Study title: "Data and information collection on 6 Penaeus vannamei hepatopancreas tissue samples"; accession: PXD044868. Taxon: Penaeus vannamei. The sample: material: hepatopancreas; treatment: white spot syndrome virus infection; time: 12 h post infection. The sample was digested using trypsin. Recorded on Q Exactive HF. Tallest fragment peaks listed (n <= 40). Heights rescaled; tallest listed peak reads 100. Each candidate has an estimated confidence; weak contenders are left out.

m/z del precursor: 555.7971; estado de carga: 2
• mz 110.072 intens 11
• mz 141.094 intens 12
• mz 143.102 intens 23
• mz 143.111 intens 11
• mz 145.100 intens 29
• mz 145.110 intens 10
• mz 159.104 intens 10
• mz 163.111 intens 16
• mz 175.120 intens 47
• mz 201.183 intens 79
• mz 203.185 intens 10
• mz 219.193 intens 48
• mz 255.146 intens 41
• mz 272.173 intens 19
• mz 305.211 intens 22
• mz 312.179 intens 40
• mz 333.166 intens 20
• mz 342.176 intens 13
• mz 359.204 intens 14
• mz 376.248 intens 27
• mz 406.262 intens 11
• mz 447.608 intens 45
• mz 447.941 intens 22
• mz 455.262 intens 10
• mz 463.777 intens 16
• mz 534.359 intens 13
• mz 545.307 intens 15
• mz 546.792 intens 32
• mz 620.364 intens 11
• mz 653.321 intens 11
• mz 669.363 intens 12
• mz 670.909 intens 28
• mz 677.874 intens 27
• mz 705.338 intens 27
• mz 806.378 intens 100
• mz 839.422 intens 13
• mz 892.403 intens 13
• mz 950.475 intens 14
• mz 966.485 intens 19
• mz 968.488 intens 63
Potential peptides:
  (itraq8)-TC(cam)SVSPR	0.99
Mods: an iTRAQ 8-plex tag on the N-terminus and carbamidomethylation on C2
Calculated monoisotopic mass: 1109.5806 Da
Share of listed intensity explained: 24%
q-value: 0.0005
Species: Penaeus vannamei
Precursor neutral mass: 1109.580 Da
Assigned peaks:
• mz 110.072 intens 11 "?"
• mz 141.094 intens 12 "?"
• mz 143.102 intens 23 "?"
• mz 143.111 intens 11 "?"
• mz 145.100 intens 29 "?"
• mz 145.110 intens 10 "?"
• mz 159.104 intens 10 "?"
• mz 163.111 intens 16 "?"
• mz 175.120 intens 47 "y1"
• mz 201.183 intens 79 "?"
• mz 203.185 intens 10 "?"
• mz 219.193 intens 48 "?"
• mz 255.146 intens 41 "y2-17"
• mz 272.173 intens 19 "y2"
• mz 305.211 intens 22 "?"
• mz 312.179 intens 40 "?"
• mz 333.166 intens 20 "?"
• mz 342.176 intens 13 "y3-17"
• mz 359.204 intens 14 "y3"
• mz 376.248 intens 27 "?"
• mz 406.262 intens 11 "b1"
• mz 447.608 intens 45 "?"
• mz 447.941 intens 22 "?"
• mz 455.262 intens 10 "?"
• mz 463.777 intens 16 "?"
• mz 534.359 intens 13 "?"
• mz 545.307 intens 15 "y5"
• mz 546.792 intens 32 "precursor-18(2+)"
• mz 620.364 intens 11 "?"
• mz 653.321 intens 11 "b3"
• mz 669.363 intens 12 "?"
• mz 670.909 intens 28 "?"
• mz 677.874 intens 27 "?"
• mz 705.338 intens 27 "y6"
• mz 806.378 intens 100 "?"
• mz 839.422 intens 13 "b5"
• mz 892.403 intens 13 "?"
• mz 950.475 intens 14 "?"
• mz 966.485 intens 19 "?"
• mz 968.488 intens 63 "?"